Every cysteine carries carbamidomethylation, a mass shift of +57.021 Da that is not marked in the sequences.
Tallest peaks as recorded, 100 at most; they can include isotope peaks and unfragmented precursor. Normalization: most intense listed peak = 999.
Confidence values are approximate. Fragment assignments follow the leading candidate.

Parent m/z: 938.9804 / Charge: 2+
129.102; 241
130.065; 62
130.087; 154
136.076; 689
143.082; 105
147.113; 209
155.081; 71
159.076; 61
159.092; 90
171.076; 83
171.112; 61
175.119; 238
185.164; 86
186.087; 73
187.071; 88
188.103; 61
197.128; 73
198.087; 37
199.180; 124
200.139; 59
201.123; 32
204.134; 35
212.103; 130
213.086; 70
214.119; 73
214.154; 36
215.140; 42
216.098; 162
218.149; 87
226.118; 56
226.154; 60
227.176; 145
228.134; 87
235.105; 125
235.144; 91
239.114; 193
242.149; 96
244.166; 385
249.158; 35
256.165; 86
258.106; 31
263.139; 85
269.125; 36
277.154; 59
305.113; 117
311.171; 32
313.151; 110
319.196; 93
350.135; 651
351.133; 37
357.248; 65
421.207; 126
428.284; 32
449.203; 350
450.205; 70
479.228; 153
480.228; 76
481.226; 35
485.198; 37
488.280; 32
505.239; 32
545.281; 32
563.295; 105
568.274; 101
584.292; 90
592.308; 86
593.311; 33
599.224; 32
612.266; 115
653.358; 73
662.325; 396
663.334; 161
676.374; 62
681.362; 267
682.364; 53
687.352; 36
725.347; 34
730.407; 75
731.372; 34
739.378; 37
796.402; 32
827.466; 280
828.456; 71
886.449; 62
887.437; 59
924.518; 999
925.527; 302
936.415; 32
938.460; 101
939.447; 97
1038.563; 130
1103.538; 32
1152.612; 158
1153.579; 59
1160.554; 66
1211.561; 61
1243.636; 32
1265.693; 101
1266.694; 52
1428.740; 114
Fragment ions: 129.102 y1-H2O | 130.087 y1-NH3 | 136.076 Y immonium | 147.113 y1 | 159.076 a2 | 187.071 b2 | 200.139 LN-CO internal | 212.103 NP internal | 226.154 y2-H2O | 228.134 LN internal | 235.105 AY internal | 235.144 YV-CO internal | 244.166 y2 | 249.158 YL-CO internal | 263.139 YV internal | 277.154 YL internal | 350.135 b3 | 357.248 y3 | 421.207 a4 | 449.203 b4 | 450.205 b4 isotope | 505.239 YLNN internal | 568.274 PPPEF internal | 612.266 b5 | 681.362 PPPEFL internal | 682.364 PPPEFL internal isotope | 725.347 b6 | 730.407 y6 | 827.466 y7 | 924.518 y8 | 925.527 y8 isotope | 936.415 b8-NH3 | 1038.563 y9 | 1152.612 y10 | 1265.693 y11 | 1266.694 y11 isotope | 1428.740 y12
Possible sequences:
  DAYVYLNNPPPEFLPK	99%
Calculated mass: 1875.9407 Da | Precursor mass error: +3.0 ppm | Share of listed intensity explained: 57% | Species: Taeniopygia guttata | Observed mass: 1875.946 Da

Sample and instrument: The sample originates from Taeniopygia guttata. Sample conditions: run type: fraction series; extract: RIPA buffer protein extract, SDS-PAGE in-gel tryptic digest. The protein sample was treated with trypsin for digestion. Fragmentation by HCD; spectra measured on Q Exactive.